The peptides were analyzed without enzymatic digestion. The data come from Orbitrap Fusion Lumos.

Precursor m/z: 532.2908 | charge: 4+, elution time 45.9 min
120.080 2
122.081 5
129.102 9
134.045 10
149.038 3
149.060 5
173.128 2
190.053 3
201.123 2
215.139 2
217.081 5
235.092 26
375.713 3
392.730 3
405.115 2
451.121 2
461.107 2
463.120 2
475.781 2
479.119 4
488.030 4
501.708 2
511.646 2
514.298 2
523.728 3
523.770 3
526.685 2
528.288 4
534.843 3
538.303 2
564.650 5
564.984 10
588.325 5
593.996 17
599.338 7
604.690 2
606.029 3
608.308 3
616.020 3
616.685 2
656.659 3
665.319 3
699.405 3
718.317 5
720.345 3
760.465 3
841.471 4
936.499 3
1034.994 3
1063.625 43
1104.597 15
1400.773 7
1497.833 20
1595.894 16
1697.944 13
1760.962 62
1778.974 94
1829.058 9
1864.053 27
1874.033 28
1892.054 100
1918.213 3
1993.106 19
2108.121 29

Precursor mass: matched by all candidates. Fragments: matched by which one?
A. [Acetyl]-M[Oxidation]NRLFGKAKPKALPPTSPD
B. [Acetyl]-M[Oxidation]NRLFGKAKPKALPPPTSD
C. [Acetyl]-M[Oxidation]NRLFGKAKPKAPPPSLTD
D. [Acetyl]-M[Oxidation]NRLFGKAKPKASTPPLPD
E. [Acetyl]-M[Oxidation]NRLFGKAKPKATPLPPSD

The peptide is [Acetyl]-M[Oxidation]NRLFGKAKPKAPPPSLTD (C). Per candidate, the matched b and y ions number 6 for A, 6 for B, 11 for C, 6 for D and 6 for E.

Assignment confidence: firm
Ions assigned: y1 (134.045), y2 (235.092), b1 (190.053), b5 (720.345), b9 (1104.597), b12 (1400.773), b13 (1497.833), b15^3 (564.650), b16 (1778.974), b17 (1892.054), b18 (1993.106), y2-H2O (217.081), b7-CH4SO (841.471), b16-H2O (1760.962), b17-H2O (1874.033), a17 (1864.053), int SL-CO (173.128), int SL (201.123), int LT (215.139), imm(F) (120.080), b15^3+i (564.984)